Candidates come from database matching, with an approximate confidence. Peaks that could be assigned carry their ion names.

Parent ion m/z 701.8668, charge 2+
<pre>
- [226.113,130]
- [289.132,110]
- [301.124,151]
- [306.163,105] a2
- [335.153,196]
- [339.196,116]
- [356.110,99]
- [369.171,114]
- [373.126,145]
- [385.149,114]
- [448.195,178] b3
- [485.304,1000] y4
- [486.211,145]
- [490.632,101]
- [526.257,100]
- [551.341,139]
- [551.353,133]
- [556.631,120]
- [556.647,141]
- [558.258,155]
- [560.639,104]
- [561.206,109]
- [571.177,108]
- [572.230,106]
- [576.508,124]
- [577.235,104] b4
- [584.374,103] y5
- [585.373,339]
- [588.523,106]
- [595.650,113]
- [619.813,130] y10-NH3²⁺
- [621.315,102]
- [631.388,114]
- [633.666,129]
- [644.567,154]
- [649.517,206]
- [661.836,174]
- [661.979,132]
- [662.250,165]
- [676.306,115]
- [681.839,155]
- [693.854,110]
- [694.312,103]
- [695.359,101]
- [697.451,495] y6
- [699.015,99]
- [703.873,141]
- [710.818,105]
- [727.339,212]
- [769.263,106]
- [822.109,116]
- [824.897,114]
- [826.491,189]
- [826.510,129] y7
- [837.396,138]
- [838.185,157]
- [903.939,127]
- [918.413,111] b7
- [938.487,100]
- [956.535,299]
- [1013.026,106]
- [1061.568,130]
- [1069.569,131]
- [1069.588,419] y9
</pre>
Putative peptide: FWNEEIVPQIK (prob. 99%)
PTMs: none | Molecular formula: C67H99N15O18 | Precursor neutral mass: 1401.719 Da

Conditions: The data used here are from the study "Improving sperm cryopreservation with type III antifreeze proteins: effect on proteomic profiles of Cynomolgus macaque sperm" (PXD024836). Sample details: organism: Macaca fascicularis; material: sperm. Proteolysis: trypsin. Acquisition was done on timsTOF Pro.